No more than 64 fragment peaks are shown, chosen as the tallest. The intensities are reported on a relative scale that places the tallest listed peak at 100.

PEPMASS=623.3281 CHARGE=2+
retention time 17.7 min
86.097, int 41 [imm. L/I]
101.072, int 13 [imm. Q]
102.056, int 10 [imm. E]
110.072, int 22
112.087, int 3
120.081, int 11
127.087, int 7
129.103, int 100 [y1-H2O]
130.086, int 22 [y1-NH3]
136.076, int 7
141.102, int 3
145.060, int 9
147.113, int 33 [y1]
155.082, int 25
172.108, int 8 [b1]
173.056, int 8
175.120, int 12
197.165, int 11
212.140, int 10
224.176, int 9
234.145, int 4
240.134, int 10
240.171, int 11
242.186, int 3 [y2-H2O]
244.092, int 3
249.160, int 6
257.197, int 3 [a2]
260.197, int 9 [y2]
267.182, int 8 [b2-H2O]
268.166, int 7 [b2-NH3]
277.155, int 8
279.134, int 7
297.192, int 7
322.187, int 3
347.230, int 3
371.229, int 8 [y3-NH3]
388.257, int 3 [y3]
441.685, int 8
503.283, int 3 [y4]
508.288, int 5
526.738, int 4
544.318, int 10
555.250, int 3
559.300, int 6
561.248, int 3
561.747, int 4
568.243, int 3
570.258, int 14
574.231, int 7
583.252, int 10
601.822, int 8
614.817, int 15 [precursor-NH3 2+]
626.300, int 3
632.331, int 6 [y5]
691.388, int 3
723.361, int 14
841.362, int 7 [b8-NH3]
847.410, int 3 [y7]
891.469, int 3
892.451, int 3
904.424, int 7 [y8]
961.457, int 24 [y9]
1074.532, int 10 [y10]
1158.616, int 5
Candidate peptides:
  [Carbamyl]-KLGGSQEDQIK, 0.99
Elemental formula: C51H88N16O20
Share of listed intensity explained: 52%
Organism: Homo sapiens
Residues the ladder does not order: S5-Q6

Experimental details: The sample is from Homo sapiens. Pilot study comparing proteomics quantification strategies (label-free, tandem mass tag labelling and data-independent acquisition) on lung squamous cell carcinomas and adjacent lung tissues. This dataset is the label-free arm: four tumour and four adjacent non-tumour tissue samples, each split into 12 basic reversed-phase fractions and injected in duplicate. Conditions of this sample: material: lung tissue; clinical group: adjacent non-tumor lung; method: label-free LC-MS/MS, Q Exactive, basic reversed-phase fractionation; fraction: bRPLC fraction 09. Proteins were proteolysed with trypsin. Fragmentation was done with HCD.